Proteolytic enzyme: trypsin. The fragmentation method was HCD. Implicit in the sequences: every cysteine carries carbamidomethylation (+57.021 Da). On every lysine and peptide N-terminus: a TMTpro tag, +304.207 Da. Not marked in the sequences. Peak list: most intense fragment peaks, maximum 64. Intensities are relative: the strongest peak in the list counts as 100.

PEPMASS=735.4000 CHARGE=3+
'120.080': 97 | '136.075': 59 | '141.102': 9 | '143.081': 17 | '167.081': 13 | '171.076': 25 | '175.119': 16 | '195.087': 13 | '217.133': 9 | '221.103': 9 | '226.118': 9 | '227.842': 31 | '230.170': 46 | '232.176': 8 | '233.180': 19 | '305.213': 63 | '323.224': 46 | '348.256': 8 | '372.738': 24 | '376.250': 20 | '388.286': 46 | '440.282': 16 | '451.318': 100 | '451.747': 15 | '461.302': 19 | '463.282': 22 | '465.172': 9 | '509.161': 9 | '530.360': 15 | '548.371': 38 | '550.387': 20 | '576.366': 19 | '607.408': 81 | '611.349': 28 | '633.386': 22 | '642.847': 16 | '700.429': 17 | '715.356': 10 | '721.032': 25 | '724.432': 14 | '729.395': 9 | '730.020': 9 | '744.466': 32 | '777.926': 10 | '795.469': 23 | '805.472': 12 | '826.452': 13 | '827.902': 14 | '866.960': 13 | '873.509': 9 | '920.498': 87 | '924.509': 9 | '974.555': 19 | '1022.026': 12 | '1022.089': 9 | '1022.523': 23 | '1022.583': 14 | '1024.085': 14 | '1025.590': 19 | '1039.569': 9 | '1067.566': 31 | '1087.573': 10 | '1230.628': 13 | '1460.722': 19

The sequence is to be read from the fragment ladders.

Given a precursor m/z of 735.4000 and a charge of 3+, the neutral mass equals 2203.178 Da.

y ions, from the C-terminus, starting at water plus a proton (19.018):
y1 451.318: +432.300 = K(+304.21)
y2 550.387: +99.069 = V
y3 607.408: +57.021 = G
y4 744.466: +137.058 = H
y5 873.509: +129.043 = E
y6 974.555: +101.046 = T
Subtract the last y ion from the whole peptide (MH+): 1229.63 = an unread stretch

From the N-terminus, the b series, with one proton (1.007) as its origin:
b1 376.250: +375.243 = A with the terminal +304.21
b2 463.282: +87.032 = S
b3 576.366: +113.084 = L/I
b4 633.386: +57.020 = G
b6 805.472: +172.086 = possibly A + T (order not shown)
b7 920.498: +115.026 = D
b8 1067.566: +147.068 = F
b9 1230.628: +163.062 = Y
b11 1460.722: +230.094 = possibly E + T, or M + V (order not shown)

Combined: ASLG<172.086>DFYTEHGVK. These steps give only the mass of each gap. Each L may be isoleucine.

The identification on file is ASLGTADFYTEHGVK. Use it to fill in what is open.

The gap of 172.086 is TA, calculated 172.085.
Total: 2203.177 Da calculated, 2203.178 Da from the precursor.

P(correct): 99%
Fragment ions:
  451.318 y1+
  550.387 y2+
  607.408 y3+
  744.466 y4+
  372.738 y4++
  873.509 y5+
  974.555 y6+
  642.847 y8++
  376.250 b1+
  463.282 b2+
  576.366 b3+
  633.386 b4+
  805.472 b6+
  920.498 b7+
  1067.566 b8+
  1230.628 b9+
  1460.722 b11+
  827.902 b13++
  348.256 a1+
  548.371 a3+
  1039.569 a8+
  729.395 prec-H2O+++
  195.087 internal HG
  120.080 immonium F
  136.075 immonium Y
  305.213 whole tag